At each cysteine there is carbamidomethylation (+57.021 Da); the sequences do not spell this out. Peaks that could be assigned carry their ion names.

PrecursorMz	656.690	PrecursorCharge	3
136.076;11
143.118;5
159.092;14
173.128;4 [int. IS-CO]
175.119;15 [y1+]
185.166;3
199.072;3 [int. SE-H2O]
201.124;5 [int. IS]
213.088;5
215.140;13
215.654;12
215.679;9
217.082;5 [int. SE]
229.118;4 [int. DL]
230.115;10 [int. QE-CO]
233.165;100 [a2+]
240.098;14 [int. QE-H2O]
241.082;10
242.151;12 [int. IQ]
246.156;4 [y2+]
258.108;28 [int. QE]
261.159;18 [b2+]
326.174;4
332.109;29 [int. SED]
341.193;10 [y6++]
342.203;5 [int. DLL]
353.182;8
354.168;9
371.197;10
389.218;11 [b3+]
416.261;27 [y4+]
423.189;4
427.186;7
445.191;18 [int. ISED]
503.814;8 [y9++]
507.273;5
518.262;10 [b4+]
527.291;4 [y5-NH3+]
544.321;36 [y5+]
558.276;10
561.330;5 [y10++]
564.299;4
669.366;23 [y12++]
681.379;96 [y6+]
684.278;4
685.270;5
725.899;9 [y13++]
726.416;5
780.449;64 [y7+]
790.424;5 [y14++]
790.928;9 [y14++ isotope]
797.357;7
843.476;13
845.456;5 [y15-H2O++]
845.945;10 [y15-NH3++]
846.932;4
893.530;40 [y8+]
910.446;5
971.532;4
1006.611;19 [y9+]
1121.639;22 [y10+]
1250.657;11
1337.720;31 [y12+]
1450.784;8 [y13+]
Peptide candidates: {"FIQEISEDLLVHQGLAR": 0.99}
Mods: none; Elemental formula: C88H142N24O27; Calculated mass: 1967.0476 Da; Matched intensity: 78%; Cleavages seen: 13 of 16; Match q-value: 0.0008; Species: Streptococcus mutans; Order not shown by the fragments: F1-I2, S6-E7, G14-L15

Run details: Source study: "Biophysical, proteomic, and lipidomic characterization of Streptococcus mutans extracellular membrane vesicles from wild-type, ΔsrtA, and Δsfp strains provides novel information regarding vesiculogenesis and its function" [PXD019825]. Origin (species): Streptococcus mutans serotype C. Recorded for this sample: material: cytoplasmic membrane; medium: Terleckyj defined medium; genotype: srtA deletion. Proteins were subjected to digestion with trypsin. Instrument | Q Exactive HF.